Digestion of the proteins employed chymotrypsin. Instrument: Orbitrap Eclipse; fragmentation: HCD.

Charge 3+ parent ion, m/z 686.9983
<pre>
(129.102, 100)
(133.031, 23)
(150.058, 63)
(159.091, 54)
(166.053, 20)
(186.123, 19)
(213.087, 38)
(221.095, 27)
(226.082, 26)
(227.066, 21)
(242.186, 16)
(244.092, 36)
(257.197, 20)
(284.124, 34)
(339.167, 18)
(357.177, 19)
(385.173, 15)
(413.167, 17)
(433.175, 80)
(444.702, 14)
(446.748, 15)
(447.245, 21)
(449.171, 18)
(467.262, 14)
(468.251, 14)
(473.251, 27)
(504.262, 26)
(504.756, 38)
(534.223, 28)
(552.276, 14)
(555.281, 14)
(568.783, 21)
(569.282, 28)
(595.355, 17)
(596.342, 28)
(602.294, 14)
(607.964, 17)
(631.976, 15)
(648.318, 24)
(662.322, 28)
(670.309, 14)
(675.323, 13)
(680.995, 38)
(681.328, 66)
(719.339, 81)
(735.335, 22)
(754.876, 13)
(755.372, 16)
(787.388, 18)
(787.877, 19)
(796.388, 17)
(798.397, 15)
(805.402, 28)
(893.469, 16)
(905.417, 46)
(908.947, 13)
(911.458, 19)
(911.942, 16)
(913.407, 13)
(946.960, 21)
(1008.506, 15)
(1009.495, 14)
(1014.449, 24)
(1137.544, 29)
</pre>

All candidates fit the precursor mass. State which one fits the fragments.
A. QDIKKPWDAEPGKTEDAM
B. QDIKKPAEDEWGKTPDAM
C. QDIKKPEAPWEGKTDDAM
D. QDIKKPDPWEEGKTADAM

Final answer: B, QDIKKPAEDEWGKTPDAM. Matched b and y fragment ions: 5 for A, 9 for B, 5 for C and 5 for D.

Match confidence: near certain
Peaks accounted for: {"719.34": "y(7)", "433.18": "y(4)", "681.33": "prec-NH3^3+", "150.06": "y(1)", "159.09": "imm. W", "905.42": "y(8)", "213.09": "internal PD", "504.76": "b(9)-NH3^2+", "681.00": "prec-H2O^3+", "244.09": "b(2)", "284.12": "internal PDA", "1137.54": "b(10)-NH3", "596.34": "b(5)-NH3", "805.40": "b(14)-NH3^2+", "569.28": "b(10)-H2O^2+ isotope", "662.32": "y(6)", "534.22": "y(5)", "221.10": "y(2)", "473.25": "internal WGKT", "226.08": "b(2)-H2O", "504.26": "b(9)-H2O^2+", "946.96": "b(17)-NH3^2+", "227.07": "b(2)-NH3", "568.78": "b(10)-H2O^2+", "257.20": "internal KK", "357.18": "b(3)", "186.12": "internal GK", "339.17": "b(3)-H2O", "413.17": "internal PAED", "595.36": "b(5)-H2O", "242.19": "internal IK", "755.37": "b(13)-NH3^2+ isotope", "893.47": "b(8)-NH3", "385.17": "internal TPDA", "1008.51": "b(9)-NH3", "446.75": "b(8)-H2O^2+", "444.70": "y(8)-NH3^2+", "467.26": "b(4)-H2O", "754.88": "b(13)-NH3^2+"}